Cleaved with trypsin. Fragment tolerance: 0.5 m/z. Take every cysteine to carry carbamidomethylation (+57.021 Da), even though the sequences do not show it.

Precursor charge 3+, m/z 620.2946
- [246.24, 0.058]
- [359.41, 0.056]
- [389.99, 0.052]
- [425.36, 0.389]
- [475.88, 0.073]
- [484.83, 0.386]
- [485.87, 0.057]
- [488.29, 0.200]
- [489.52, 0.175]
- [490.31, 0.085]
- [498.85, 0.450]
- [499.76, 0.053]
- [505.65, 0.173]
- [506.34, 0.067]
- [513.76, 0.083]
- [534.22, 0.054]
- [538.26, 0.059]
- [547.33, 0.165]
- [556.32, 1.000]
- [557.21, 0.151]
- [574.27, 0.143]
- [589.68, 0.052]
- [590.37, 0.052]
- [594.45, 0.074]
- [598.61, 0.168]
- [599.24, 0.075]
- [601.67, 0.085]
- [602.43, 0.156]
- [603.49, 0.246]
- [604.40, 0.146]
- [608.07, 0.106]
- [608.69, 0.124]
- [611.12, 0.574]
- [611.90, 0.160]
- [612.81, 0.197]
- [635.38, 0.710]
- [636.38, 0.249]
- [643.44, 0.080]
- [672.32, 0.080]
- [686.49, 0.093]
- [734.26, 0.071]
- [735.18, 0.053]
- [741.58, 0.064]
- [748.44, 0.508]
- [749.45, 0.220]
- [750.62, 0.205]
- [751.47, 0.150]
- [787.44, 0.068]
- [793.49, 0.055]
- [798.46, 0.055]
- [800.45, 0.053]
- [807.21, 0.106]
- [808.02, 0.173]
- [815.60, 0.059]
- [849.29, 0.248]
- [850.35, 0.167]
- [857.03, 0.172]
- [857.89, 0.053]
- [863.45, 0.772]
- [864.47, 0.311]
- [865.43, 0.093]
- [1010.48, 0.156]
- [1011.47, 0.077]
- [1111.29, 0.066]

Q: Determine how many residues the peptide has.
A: It has 15 residues.

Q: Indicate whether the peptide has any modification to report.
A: No, none to report.

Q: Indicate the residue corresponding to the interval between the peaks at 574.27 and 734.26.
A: The distance between the peaks is 159.99, which fits the residue mass of cysteine (C) with carbamidomethylation, 160.03.

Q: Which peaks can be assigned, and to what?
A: 246.24 = y2+ +VK, 488.29 = y4+ +EI, 635.38 = y5+ +F, 748.44 = y6+ +L, 863.45 = y7+ +D, 1010.48 = y8+ +F, 505.65 = y8++, 643.44 = y10++ +CD, 574.27 = b5+, 734.26 = b6+ +C, 849.29 = b7+ +D, 425.36 = b7++, 498.85 = b8++ +F, 1111.29 = b9+ +D, 556.32 = b9++, 612.81 = b10++ +L, 686.49 = b11++ +F, 807.21 = b13++ +EI, 857.03 = b14++ +V, 547.33 = b9-H2O++, 798.46 = b13-H2O++, 636.38 = y5+ iso1, 749.45 = y6+ iso1, 850.35 = b7+ iso1, 864.47 = y7+ iso1, 1011.47 = y8+ iso1

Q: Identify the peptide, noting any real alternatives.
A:
  CGKLDCDFDLFEIVK (99%)